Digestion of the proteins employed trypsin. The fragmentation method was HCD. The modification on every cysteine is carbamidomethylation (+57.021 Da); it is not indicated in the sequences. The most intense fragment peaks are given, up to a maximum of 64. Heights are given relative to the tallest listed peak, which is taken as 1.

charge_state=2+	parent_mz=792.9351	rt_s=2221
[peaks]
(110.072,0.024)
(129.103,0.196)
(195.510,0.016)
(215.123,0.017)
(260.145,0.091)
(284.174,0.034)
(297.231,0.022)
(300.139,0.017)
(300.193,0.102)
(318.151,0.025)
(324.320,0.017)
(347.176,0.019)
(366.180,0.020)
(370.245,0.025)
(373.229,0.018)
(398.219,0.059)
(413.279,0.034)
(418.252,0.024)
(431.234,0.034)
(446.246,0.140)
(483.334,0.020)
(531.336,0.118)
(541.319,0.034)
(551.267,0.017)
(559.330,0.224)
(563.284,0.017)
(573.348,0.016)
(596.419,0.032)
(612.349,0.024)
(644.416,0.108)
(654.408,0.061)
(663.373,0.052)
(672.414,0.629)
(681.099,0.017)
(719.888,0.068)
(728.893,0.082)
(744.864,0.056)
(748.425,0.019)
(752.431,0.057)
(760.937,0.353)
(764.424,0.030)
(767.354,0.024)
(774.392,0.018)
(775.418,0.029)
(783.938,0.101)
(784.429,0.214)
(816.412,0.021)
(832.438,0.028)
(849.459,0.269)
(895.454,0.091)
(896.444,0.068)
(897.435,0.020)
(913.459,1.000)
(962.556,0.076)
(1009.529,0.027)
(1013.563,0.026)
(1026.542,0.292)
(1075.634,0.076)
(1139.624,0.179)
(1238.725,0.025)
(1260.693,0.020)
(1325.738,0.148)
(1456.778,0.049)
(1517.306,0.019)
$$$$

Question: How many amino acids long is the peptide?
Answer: Length: 14 residues.

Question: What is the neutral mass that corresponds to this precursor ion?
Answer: 1583.856 Da. Working: subtract the proton mass 1.00728 from the m/z, then multiply by 2.

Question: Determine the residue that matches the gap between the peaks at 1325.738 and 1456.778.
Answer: They sit 131.040 apart, and that matches methionine (M) (residue mass 131.040).

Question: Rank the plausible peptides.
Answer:
1. KMSVIIPGM[+15.9949]TLNHK - 99%

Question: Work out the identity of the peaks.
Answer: 913.459 [y8] | 672.414 [b6] | 760.937 [parent-64(2+)] | 1026.542 [y9] | 849.459 [y8-64] | 559.330 [b5] | 784.429 [parent-17(2+)] | 129.103 [y1-18] | 1139.624 [y10] | 1325.738 [y12] | 446.246 [b4] | 531.336 [a5] | 300.193 [int(SVI)] | 783.938 [parent-18(2+)] | 895.454 [y8-18] | 260.145 [b2] | 728.893 [y13(2+)] | 1075.634 [y10-64] | 719.888 [b13(2+)] | 896.444 [y8-17] | 654.408 [b6-18] | 398.219 [y3] | 752.431 [b7-17] | 663.373 [y12(2+)] | 1456.778 [y13] | 541.319 [b5-18] | 413.279 [int(SVII)] | 431.234 [int(MSVI)] | 284.174 [y2] | 1009.529 [y9-17] | 1238.725 [y11] | 318.151 [int(MSV)] | 110.072 [Imm-H] | 418.252 [a4] | 612.349 [y5] | 816.412 [y7] | 347.176 [b3] | 300.139 [int(MSV-18)]